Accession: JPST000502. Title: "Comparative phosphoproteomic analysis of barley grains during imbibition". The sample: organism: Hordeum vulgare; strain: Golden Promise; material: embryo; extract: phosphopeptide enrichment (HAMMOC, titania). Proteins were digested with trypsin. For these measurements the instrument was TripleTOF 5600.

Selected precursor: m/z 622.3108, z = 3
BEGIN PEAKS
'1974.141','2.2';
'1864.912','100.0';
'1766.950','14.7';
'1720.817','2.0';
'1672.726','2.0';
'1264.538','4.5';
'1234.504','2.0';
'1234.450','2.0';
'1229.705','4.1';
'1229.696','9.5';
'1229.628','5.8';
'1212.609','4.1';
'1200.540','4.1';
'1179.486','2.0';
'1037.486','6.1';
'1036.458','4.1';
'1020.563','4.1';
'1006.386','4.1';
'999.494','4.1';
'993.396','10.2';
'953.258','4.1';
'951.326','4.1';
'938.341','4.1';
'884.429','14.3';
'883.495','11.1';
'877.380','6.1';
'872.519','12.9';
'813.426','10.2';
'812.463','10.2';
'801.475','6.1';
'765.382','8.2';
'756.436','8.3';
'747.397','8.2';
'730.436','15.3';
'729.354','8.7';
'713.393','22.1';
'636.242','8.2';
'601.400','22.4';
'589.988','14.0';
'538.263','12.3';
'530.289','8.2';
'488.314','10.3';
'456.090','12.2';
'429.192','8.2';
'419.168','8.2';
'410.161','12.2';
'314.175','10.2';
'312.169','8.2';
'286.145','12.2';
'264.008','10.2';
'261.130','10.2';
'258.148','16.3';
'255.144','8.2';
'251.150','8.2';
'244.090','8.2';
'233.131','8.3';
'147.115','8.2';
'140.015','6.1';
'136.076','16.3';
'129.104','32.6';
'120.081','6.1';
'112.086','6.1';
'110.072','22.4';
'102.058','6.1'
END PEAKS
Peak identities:
mz,ion
129.104,y1-H2O
136.076,imm Y
147.115,y1
488.314,y5
601.400,y6
636.242,b7
730.436,y7
801.475,y8
872.519,y9
993.396,b10
1229.696,y12
1264.538,b13
1864.912,precursor
Match: (ac)-M(ox)SGSAGSPPYAAELAAAKK
Estimated confidence: highly likely
Molecular formula: C80H129N21O28S
Monoisotopic mass: 1863.9037 Da
Error: +3.7 ppm
Explained intensity: 39%
Bond coverage: 7 of 18
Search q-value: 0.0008
Order not fixed by the main ion series: M1-S7, P8-Y10, A15-K18